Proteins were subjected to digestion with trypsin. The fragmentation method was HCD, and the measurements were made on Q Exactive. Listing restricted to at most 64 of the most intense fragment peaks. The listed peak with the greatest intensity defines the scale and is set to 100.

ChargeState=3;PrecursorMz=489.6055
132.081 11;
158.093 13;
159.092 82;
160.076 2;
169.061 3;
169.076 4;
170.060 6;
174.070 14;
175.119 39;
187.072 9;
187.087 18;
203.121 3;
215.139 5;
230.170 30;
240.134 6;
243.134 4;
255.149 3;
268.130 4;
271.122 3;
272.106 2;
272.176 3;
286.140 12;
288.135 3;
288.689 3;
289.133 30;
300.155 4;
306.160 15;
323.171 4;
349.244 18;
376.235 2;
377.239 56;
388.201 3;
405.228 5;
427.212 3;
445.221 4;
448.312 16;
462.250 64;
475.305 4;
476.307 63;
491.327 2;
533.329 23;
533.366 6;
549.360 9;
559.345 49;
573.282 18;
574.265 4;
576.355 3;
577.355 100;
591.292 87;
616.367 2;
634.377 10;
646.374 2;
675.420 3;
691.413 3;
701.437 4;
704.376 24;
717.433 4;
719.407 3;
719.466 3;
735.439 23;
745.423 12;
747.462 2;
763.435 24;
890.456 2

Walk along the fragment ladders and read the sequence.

A precursor at m/z 489.6055 with charge 3+ means a neutral mass of 1465.795 Da.

In the y series, reading runs from the C-terminus and begins at water plus a proton (19.018):
y1 175.119: +156.101 = R
y2 306.160: +131.041 = M
y3 405.228: +99.068 = V
y4 462.250: +57.022 = G
y5 591.292: +129.042 = E
y6 704.376: +113.084 = L/I
y7 890.456: +186.080 = W
Spacing between the final y ion and MH+: 576.35 = an open gap

b ions in order from the N-terminus, measured from a proton (1.007):
b1 377.239: +376.232 = F with the terminal +229.16
b2 476.307: +99.068 = V
b3 577.355: +101.048 = T
b4 763.435: +186.080 = W

The peptide matched here is (tmt)-FVTWIEGVMR; its mass is calculated as 1465.795 Da. The steps do not tell L from I, so the letters chosen there are not shown by the ladders.

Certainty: confident
Annotation: 158.093 (y1-NH3) | 159.092 (immonium W) | 169.061 (int(EG-H2O)) | 175.119 (y1) | 187.072 (int(EG)) | 215.139 (int(IE-CO)) | 230.170 (cleaved tag) | 243.134 (int(IE)) | 268.130 (int(EGV-H2O)) | 286.140 (int(EGV)) | 288.135 (int(TW)) | 289.133 (y2-NH3) | 300.155 (int(IEG)) | 306.160 (y2) | 349.244 (a1) | 377.239 (b1) | 388.201 (y3-NH3) | 405.228 (y3) | 445.221 (y4-NH3) | 448.312 (a2) | 462.250 (y4) | 476.307 (b2) | 549.360 (a3) | 559.345 (b3-H2O) | 573.282 (y5-H2O) | 574.265 (y5-NH3) | 577.355 (b3) | 591.292 (y5) | 704.376 (y6) | 735.439 (a4) | 745.423 (b4-H2O) | 763.435 (b4) | 890.456 (y7)